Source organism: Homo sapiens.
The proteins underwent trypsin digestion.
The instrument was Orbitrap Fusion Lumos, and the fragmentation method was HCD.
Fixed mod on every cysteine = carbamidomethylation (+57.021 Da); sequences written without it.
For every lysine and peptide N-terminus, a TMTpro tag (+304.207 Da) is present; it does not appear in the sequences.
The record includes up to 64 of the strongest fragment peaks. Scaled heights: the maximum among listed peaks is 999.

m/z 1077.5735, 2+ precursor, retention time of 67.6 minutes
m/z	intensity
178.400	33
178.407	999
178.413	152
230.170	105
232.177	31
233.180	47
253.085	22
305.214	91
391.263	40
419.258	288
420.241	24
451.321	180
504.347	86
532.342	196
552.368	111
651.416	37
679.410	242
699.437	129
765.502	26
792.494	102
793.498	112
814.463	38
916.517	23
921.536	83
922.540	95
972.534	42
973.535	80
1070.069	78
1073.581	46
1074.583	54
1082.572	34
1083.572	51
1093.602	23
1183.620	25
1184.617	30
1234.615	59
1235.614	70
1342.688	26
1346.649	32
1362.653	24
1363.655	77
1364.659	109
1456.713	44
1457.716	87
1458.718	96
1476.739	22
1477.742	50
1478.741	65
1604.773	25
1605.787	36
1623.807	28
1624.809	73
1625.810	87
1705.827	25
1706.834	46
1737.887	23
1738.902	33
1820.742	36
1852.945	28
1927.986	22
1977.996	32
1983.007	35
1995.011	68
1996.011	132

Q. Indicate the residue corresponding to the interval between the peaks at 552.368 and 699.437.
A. gap=147.069; residue=phenylalanine (F); residue mass=147.068

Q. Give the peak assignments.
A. 451.321 y(1) +K, 552.368 y(2) +T, 699.437 y(3) +F, 814.463 y(4) +D, 972.534 y(6) +GT, 1073.581 y(7) +T, 1362.653 y(9) +EC, 419.258 b(1) +N, 532.342 b(2) +I, 679.410 b(3) +F, 792.494 b(4) +I, 921.536 b(5) +E, 1457.716 y(10)-H2O, 1458.718 y(10)-NH3, 1605.787 y(11)-NH3, 391.263 a(1), 504.347 a(2), 651.416 a(3), 305.214 tag ion, 922.540 b(5) isotope, 1074.583 y(7) isotope

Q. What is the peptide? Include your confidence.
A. NIFIECTGTDFTK
Reliability: 99%

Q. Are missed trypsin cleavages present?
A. No missed cleavages.

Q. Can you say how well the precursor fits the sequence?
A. The m/z calculates to 1077.5735, so the error is 0.0 ppm.

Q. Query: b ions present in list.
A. b1, b2, b3, b4 and b5.